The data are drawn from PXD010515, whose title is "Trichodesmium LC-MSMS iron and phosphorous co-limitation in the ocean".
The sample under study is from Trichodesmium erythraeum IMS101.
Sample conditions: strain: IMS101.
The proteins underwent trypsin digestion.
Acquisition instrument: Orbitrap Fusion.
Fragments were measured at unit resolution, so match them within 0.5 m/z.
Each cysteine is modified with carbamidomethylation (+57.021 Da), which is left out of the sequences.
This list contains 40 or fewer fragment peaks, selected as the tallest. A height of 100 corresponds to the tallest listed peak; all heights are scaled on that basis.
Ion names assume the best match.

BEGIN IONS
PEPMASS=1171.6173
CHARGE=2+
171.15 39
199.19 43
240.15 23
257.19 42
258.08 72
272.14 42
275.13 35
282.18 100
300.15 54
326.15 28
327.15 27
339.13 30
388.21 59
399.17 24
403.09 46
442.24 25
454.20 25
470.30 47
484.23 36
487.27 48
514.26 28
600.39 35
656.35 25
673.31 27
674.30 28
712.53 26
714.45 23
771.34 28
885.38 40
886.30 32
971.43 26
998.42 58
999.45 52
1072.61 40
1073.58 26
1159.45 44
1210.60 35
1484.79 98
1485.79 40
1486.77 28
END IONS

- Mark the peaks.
  275.13 y2; 388.21 y3; 487.27 y4; 600.39 y5; 714.45 y6; 971.43 y8; 1072.61 y9; 1159.45 y10; 1484.79 y13; 199.19 b2; 300.15 b3; 470.30 b5; 257.19 y2-H2O; 258.08 y2-NH3; 282.18 b3-H2O; 171.15 a2; 272.14 a3; 442.24 a5; 1073.58 y9 M+1; 1485.79 y13 M+1

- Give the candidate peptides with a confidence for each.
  {"VVTIGMEQPDISTEQNIVIQK": 0.99}

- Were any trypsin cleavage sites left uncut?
  None present.

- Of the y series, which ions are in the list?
  y2, y3, y4, y5, y6, y8, y9, y10 and y13.

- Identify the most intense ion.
  mz=282.18; ion=b3-H2O; description=the first 3 residues (VVT), charge 1+ after loss of water